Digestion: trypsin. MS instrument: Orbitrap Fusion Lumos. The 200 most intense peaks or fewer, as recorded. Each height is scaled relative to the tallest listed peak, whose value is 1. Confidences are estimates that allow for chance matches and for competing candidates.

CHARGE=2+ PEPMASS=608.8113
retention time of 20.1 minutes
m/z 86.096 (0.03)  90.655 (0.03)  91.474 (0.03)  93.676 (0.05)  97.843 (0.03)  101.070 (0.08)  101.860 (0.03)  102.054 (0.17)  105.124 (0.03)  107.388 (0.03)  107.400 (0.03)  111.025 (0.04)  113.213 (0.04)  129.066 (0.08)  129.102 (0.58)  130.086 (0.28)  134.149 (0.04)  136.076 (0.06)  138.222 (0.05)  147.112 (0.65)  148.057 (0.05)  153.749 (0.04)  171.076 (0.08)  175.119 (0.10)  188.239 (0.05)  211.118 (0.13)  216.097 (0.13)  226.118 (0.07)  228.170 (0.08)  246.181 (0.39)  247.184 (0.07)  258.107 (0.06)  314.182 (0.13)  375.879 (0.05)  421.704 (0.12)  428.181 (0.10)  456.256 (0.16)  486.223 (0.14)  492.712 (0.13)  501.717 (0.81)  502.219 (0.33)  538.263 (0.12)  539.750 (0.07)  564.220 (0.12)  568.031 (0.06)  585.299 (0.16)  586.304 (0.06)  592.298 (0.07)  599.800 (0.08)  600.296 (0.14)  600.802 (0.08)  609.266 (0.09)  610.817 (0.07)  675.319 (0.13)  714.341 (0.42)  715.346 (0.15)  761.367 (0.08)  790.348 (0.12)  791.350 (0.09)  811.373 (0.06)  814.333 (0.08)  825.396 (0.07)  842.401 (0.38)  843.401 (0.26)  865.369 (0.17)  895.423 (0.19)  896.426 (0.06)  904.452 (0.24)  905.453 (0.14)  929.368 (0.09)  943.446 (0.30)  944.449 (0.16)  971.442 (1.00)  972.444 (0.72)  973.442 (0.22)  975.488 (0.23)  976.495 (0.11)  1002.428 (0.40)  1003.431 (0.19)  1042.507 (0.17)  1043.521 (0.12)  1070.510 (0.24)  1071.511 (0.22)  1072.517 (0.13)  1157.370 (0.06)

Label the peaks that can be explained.
* 971.442 = b8
* 972.444 = b8 M+1
* 147.112 = y1
* 129.102 = y1-H2O
* 714.341 = b6
* 246.181 = y2
* 842.401 = b7
* 943.446 = a8
* 130.086 = y1-NH3
* 843.401 = b7 M+1
* 1070.510 = b9
* 973.442 = b8 M+2
* 1071.511 = b9 M+1
* 102.054 = immonium E
* 585.299 = b5
* 456.256 = b4
* 944.449 = a8 M+1
* 715.346 = b6 M+1
* 600.296 = prec-NH3 2+
* 486.223 = b8 2+
* 211.118 = b2-NH3
* 1072.517 = b9 M+2
* 421.704 = b7 2+
* 600.802 = prec-NH3 2+ M+1
* 101.070 = immonium Q
* 228.170 = y2-H2O
* 761.367 = y6
* 247.184 = y2 M+1
* 586.304 = b5 M+1
* 258.107 = internal EQ
* 86.096 = immonium L/I

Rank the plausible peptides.
  ARLDEEQEVK, probability 0.99

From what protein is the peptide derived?
DNA-directed RNA polymerase subunit beta (rpoB, A0A2D3LHQ5), residues 918 to 927.

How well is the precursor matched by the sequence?
The calculated m/z is 608.8120, so the error is -1.2 ppm.

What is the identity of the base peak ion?
What appears at m/z 971.442 is b8, namely the first 8 residues (ARLDEEQE), charge 1+.